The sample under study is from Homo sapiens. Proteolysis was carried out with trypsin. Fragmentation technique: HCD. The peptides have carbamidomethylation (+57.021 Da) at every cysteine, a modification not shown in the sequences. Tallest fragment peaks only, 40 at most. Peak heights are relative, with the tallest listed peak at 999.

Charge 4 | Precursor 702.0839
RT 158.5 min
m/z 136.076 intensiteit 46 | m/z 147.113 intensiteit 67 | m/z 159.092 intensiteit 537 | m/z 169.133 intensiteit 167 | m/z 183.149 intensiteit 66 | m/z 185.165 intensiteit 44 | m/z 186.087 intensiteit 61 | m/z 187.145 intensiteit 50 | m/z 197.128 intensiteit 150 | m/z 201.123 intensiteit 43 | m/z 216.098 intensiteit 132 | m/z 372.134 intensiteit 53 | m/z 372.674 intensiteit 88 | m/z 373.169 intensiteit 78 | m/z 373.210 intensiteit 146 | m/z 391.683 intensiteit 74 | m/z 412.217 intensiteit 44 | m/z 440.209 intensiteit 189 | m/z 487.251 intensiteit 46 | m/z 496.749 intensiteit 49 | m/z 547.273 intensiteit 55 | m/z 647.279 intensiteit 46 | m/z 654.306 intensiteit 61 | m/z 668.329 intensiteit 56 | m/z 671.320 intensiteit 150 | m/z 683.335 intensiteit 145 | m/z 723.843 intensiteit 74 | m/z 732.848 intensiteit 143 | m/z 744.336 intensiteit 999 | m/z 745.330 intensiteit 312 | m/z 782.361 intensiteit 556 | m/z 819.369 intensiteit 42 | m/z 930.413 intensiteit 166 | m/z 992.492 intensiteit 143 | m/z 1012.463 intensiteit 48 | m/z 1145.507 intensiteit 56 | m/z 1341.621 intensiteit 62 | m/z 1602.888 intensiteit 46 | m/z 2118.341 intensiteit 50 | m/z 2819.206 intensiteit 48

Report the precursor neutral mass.
2804.306 Da. Working: subtract the proton mass 1.00728 from the m/z, then multiply by 4.

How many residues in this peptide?
Its length is 25 residues.

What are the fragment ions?
  147.113 y1
  159.092 imm. W
  169.133 internal-PV-CO
  186.087 internal-GQ
  197.128 internal-PV
  216.098 internal-SQ
  372.134 internal-PCN
  372.674 y6^2+
  373.210 y3
  391.683 b7^2+
  412.217 internal-PVSQ
  440.209 b8^2+
  487.251 y4
  496.749 b9^2+
  547.273 b10^2+
  647.279 y5
  654.306 b6
  668.329 b13^2+
  671.320 y11^2+
  723.843 b14-H2O^2+
  732.848 b14^2+
  744.336 y6
  782.361 b7
  819.369 y14-H2O^2+
  930.413 y7
  992.492 b9
  1012.463 y18^2+
  1145.507 y9
  1341.621 y11

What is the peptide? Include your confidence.
- CLHSVGQPLTGQGEPVSQWPCNPEK	very high, 99%

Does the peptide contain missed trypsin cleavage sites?
Zero missed sites.

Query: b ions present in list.
b6, b7, b8, b9, b10, b13 and b14.